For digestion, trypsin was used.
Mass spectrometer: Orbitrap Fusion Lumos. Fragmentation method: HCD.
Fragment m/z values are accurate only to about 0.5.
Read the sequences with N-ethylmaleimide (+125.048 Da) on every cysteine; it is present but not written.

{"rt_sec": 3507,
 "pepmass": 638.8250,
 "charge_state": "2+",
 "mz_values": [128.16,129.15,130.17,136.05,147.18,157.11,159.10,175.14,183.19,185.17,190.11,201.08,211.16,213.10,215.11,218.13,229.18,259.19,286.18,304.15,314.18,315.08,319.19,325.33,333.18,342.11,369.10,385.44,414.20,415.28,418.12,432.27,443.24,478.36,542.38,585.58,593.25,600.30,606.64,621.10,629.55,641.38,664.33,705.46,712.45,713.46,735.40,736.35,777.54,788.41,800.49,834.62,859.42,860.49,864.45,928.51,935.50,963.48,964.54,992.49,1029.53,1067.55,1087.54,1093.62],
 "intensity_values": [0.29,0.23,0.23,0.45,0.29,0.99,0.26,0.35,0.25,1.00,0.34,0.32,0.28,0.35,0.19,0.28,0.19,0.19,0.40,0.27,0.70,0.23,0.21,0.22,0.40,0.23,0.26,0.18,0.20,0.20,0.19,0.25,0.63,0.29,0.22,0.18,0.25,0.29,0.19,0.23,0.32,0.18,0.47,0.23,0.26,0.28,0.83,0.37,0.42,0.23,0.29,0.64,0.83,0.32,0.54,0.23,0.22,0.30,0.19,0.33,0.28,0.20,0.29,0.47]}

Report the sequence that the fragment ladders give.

The precursor m/z of 638.8250 at charge 2+ translates to a neutral mass of 1275.635 Da.

y series from the C-terminal end, starting value H2O + H+ (19.018):
y1 147.18: +128.16 = K/Q
y2 218.13: +70.95 = A
y3 333.18: +115.05 = D
y4 432.27: +99.09 = V
y(n) 735.40: +303.13 = a gap, perhaps F + R, or M(+15.99) + R
y(n) 834.62: +99.22 = V
y(n) 963.48: +128.86 = E
Spacing between the final y ion and MH+: 313.16 = a gap, not read here

The b ladder begins at 1.007 (a proton) and is read from the N-terminus:
b(n) 128.16: +127.15 = a gap, not read here
b(n) 185.17: +57.01 = G
b(n) 314.18: +129.01 = E
b(n) 443.24: +129.06 = E
b(n) 542.38: +99.14 = V

Sequence with mass gaps: [127.15 Da]GEEV[303.13 Da]VDA(K/Q).

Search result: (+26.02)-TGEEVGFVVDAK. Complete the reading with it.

127.15 = (+26.02)-T (calculated 127.063)
303.13 = GFV (calculated 303.158)
The peptide's calculated mass is 1275.635 Da.

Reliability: highly likely
Fragment ions:
m/z 128.16: b1+
m/z 147.18: y1+
m/z 157.11: a2+
m/z 185.17: b2+
m/z 218.13: y2+
m/z 286.18: a3+
m/z 314.18: b3+
m/z 333.18: y3+
m/z 432.27: y4+
m/z 443.24: b4+
m/z 542.38: b5+
m/z 629.55: prec-H2O++
m/z 735.40: y7+
m/z 736.35: y7+ iso1
m/z 834.62: y8+
m/z 963.48: y9+
m/z 964.54: y9+ iso1